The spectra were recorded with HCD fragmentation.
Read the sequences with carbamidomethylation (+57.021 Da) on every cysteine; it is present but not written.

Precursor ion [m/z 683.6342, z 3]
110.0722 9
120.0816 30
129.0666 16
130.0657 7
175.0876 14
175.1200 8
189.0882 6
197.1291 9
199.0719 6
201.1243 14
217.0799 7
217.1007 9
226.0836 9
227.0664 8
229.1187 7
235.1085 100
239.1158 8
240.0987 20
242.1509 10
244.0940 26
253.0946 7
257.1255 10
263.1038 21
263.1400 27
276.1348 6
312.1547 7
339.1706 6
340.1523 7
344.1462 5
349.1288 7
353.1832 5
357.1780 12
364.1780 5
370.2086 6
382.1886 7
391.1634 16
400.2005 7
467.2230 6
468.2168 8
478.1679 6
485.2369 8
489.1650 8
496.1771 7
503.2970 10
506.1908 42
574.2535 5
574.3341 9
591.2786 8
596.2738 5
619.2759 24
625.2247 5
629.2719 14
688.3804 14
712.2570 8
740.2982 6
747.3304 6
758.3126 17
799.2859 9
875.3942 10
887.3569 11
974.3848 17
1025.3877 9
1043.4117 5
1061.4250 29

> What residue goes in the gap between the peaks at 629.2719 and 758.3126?
Here the gap is 129.0407, a match for glutamate (E) with its residue mass of 129.0426.

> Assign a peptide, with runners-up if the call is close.
DFQDIQQLSSEENDHPF
Confidence: 99%

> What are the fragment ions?
mz,ion
110.0722,imm. H
120.0816,imm. F
201.1243,internal LS
229.1187,internal DI
235.1085,a2
242.1509,internal IQ
244.0940,internal QD
253.0946,internal DH
257.1255,internal QQ
263.1038,b2
263.1400,y2
276.1348,internal FQ
357.1780,internal QDI
370.2086,internal IQQ
382.1886,y3-H2O
391.1634,b3
400.2005,y3
485.2369,internal QDIQ
489.1650,b4-NH3
506.1908,b4
591.2786,a5
596.2738,y15+++
619.2759,b5
629.2719,y5
740.2982,y6-H2O
747.3304,b6
758.3126,y6
875.3942,b7
887.3569,y7
974.3848,y8
1043.4117,y9-H2O
1061.4250,y9